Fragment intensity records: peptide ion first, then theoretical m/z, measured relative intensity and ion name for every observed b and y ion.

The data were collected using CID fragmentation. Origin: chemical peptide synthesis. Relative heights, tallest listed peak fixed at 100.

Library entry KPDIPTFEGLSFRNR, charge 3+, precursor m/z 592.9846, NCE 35
226.155 ... 4 = b2
326.687 ... 2 = b6²⁺
341.182 ... 3 = b3
396.727 ... 2 = y6²⁺
425.238 ... 11 = y7²⁺
454.266 ... 5 = b4
493.253 ... 1 = b9²⁺
549.795 ... 2 = b10²⁺
551.319 ... 2 = b5
563.294 ... 1 = y9²⁺
613.817 ... 1 = y10²⁺
652.366 ... 2 = b6
662.344 ... 46 = y11²⁺
718.886 ... 43 = y12²⁺
776.399 ... 34 = y13²⁺
792.448 ... 1 = y6
801.917 ... 2 = b14²⁺
824.926 ... 100 = y14²⁺
928.477 ... 3 = b8

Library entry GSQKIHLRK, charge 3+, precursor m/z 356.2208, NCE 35
145.061 ... 14 = b2
147.113 ... 14 = y1
277.182 ... 14 = y4²⁺
303.214 ... 29 = y2
326.182 ... 25 = b6²⁺
333.724 ... 32 = y5²⁺
382.724 ... 7 = b7²⁺
397.772 ... 54 = y6²⁺
416.298 ... 39 = y3
460.775 ... 50 = b8²⁺
461.801 ... 100 = y7²⁺
505.317 ... 11 = y8²⁺
514.298 ... 4 = b5
553.357 ... 11 = y4
666.441 ... 4 = y5

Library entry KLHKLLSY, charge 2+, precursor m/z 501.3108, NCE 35
182.081 ... 33 = y1
242.186 ... 18 = b2
269.113 ... 45 = y2
310.716 ... 2 = b5²⁺
367.258 ... 17 = b6²⁺
379.245 ... 32 = b3
380.721 ... 42 = y6²⁺
382.197 ... 7 = y3
410.774 ... 100 = b7²⁺
437.263 ... 29 = y7²⁺
495.281 ... 2 = y4
507.340 ... 6 = b4
620.424 ... 15 = b5
623.376 ... 36 = y5
733.508 ... 44 = b6
760.435 ... 81 = y6
820.540 ... 18 = b7
873.519 ... 37 = y7

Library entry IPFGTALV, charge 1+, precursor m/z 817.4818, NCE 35
302.207 ... 8 = y3
358.213 ... 6 = b3
403.255 ... 8 = y4
415.234 ... 4 = b4
460.277 ... 1 = y5
516.282 ... 10 = b5
587.319 ... 100 = b6
607.345 ... 4 = y6
700.403 ... 68 = b7
704.398 ... 31 = y7

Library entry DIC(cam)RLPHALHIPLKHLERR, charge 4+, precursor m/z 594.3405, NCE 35
166.114 ... 1 = y2²⁺
175.119 ... 6 = y1
229.118 ... 2 = b2
237.473 ... 4 = y5³⁺
321.832 ... 4 = b8³⁺
329.671 ... 2 = b5²⁺
331.220 ... 7 = y2
350.217 ... 1 = y8³⁺
355.706 ... 12 = y5²⁺
378.197 ... 2 = b6²⁺
389.149 ... 3 = b3
405.213 ... 2 = b10³⁺
419.754 ... 3 = y6²⁺
433.598 ... 19 = y10³⁺
442.908 ... 1 = b11³⁺
446.727 ... 36 = b7²⁺
460.263 ... 7 = y3
471.293 ... 7 = y11³⁺
475.259 ... 2 = b12³⁺
476.296 ... 2 = y7²⁺
482.245 ... 52 = b8²⁺
494.972 ... 31 = y12³⁺
512.954 ... 6 = b13³⁺
524.822 ... 54 = y8²⁺
538.787 ... 31 = b9²⁺
540.658 ... 10 = y13³⁺
545.250 ... 11 = b4
555.652 ... 11 = b14³⁺
573.347 ... 31 = y4
581.364 ... 39 = y9²⁺
601.338 ... 2 = b15³⁺
607.317 ... 28 = b10²⁺
610.704 ... 3 = y15³⁺
639.033 ... 7 = b16³⁺
649.894 ... 100 = y10²⁺
658.334 ... 20 = b5
662.738 ... 11 = y16³⁺
663.859 ... 21 = b11²⁺
682.047 ... 9 = b17³⁺
706.436 ... 70 = y11²⁺
710.406 ... 22 = y5
712.385 ... 9 = b12²⁺
716.081 ... 78 = y17³⁺
734.081 ... 27 = b18³⁺
741.954 ... 69 = y12²⁺
753.776 ... 3 = y18³⁺
755.387 ... 6 = b6
768.927 ... 10 = b13²⁺
810.484 ... 12 = y13²⁺
832.974 ... 7 = b14²⁺
838.501 ... 2 = y6
859.010 ... 10 = y14²⁺
892.446 ... 17 = b7
915.552 ... 2 = y15²⁺
963.483 ... 6 = b8
1022.567 ... 20 = b17²⁺
1048.637 ... 3 = y8
1076.567 ... 9 = b9
1326.710 ... 2 = b11

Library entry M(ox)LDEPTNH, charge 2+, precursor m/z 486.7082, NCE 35
156.077 ... 3 = y1
234.614 ... 6 = y4²⁺
261.127 ... 41 = b2
270.120 ... 3 = y2
371.167 ... 5 = y3
376.154 ... 22 = b3
413.190 ... 1 = y7²⁺
468.220 ... 71 = y4
505.196 ... 30 = b4
597.263 ... 23 = y5
712.290 ... 100 = y6
817.340 ... 3 = b7
825.374 ... 6 = y7

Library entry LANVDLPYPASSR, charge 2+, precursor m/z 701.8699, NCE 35
299.171 ... 5 = b3
349.183 ... 3 = y3
398.240 ... 7 = b4
513.267 ... 10 = b5
517.273 ... 24 = y5
609.809 ... 33 = y11²⁺
626.351 ... 36 = b6
680.336 ... 4 = y6
723.404 ... 1 = b7
777.389 ... 100 = y7
886.467 ... 10 = b8
890.473 ... 18 = y8
1005.500 ... 38 = y9
1054.557 ... 2 = b10
1104.568 ... 4 = y10
1141.589 ... 1 = b11

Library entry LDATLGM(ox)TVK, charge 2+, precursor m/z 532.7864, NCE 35
229.118 ... 23 = b2
246.181 ... 2 = y2
300.155 ... 10 = b3
347.229 ... 4 = y3
383.212 ... 17 = y7²⁺
401.203 ... 17 = b4
418.731 ... 12 = y8²⁺
476.244 ... 2 = y9²⁺
494.264 ... 6 = y4
514.287 ... 45 = b5
551.286 ... 100 = y5
571.309 ... 2 = b6
664.370 ... 50 = y6
718.344 ... 2 = b7
765.417 ... 31 = y7
819.392 ... 2 = b8
836.455 ... 54 = y8
918.460 ... 8 = b9
951.482 ... 7 = y9

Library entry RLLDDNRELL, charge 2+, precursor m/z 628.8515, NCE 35
245.186 ... 1 = y2
270.192 ... 2 = b2
383.277 ... 9 = b3
442.241 ... 10 = b7²⁺
494.259 ... 1 = y8²⁺
498.303 ... 78 = b4
506.762 ... 22 = b8²⁺
530.330 ... 3 = y4
563.304 ... 12 = b9²⁺
613.330 ... 99 = b5
644.373 ... 100 = y5
727.373 ... 3 = b6
759.400 ... 51 = y6
874.427 ... 5 = y7
987.511 ... 5 = y8
1100.595 ... 6 = y9

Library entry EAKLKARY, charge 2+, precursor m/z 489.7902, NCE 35
389.750 ... 78 = y6²⁺
399.253 ... 67 = b7²⁺
409.219 ... 44 = y3
425.269 ... 100 = y7²⁺
442.266 ... 11 = b4
537.314 ... 67 = y4
650.398 ... 56 = y5

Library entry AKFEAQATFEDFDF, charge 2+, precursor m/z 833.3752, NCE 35
281.113 ... 9 = y2
347.208 ... 3 = b3
428.182 ... 5 = y3
476.250 ... 18 = b4
497.753 ... 2 = b9²⁺
543.209 ... 10 = y4
547.287 ... 18 = b5
562.275 ... 3 = b10²⁺
619.788 ... 7 = b11²⁺
672.251 ... 26 = y5
675.346 ... 46 = b6
693.322 ... 11 = b12²⁺
746.383 ... 58 = b7
750.836 ... 100 = b13²⁺
797.857 ... 13 = y13²⁺
819.320 ... 36 = y6
847.431 ... 28 = b8
920.367 ... 35 = y7
991.404 ... 31 = y8
994.499 ... 39 = b9
1119.463 ... 19 = y9
1123.542 ... 31 = b10
1190.500 ... 17 = y10
1238.569 ... 19 = b11
1319.543 ... 2 = y11
1385.637 ... 28 = b12
1466.611 ... 8 = y12
1500.664 ... 1 = b13

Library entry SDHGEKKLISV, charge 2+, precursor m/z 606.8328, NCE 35
205.118 ... 3 = y2
340.125 ... 3 = b3
437.274 ... 1 = y8²⁺
448.235 ... 3 = b8²⁺
504.777 ... 36 = b9²⁺
505.803 ... 100 = y9²⁺
526.189 ... 7 = b5
548.293 ... 27 = b10²⁺
559.381 ... 4 = y5
563.317 ... 3 = y10²⁺
654.284 ... 2 = b6
687.476 ... 5 = y6
782.379 ... 3 = b7
816.519 ... 2 = y7
873.540 ... 9 = y8
895.463 ... 3 = b8
1008.547 ... 7 = b9

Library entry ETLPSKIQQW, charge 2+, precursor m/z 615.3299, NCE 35
205.097 ... 23 = y1
231.098 ... 4 = b2
328.684 ... 1 = b6²⁺
333.156 ... 30 = y2
344.182 ... 10 = b3
385.226 ... 1 = b7²⁺
395.216 ... 1 = y6²⁺
441.234 ... 2 = b4
443.743 ... 100 = y7²⁺
449.256 ... 5 = b8²⁺
461.214 ... 11 = y3
500.285 ... 39 = y8²⁺
513.285 ... 37 = b9²⁺
528.266 ... 3 = b5
550.809 ... 3 = y9²⁺
574.298 ... 9 = y4
656.361 ... 4 = b6
702.393 ... 5 = y5
769.445 ... 8 = b7
789.425 ... 7 = y6
886.478 ... 88 = y7
897.504 ... 29 = b8
999.562 ... 5 = y8
1025.563 ... 46 = b9
1100.610 ... 1 = y9

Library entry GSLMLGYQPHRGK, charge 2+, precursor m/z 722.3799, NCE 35
258.145 ... 7 = b3
360.235 ... 10 = y3
389.185 ... 6 = b4
443.238 ... 2 = y7²⁺
471.749 ... 7 = y8²⁺
497.294 ... 6 = y4
502.269 ... 6 = b5
528.291 ... 15 = y9²⁺
542.766 ... 1 = b10²⁺
559.291 ... 4 = b6
593.811 ... 15 = y10²⁺
594.347 ... 100 = y5
620.816 ... 16 = b11²⁺
649.327 ... 10 = b12²⁺
650.353 ... 13 = y11²⁺
693.869 ... 17 = y12²⁺
850.413 ... 9 = b8
885.469 ... 20 = y7
942.490 ... 77 = y8
1055.574 ... 26 = y9
1084.524 ... 13 = b10
1186.615 ... 6 = y10
1240.625 ... 9 = b11
1297.647 ... 3 = b12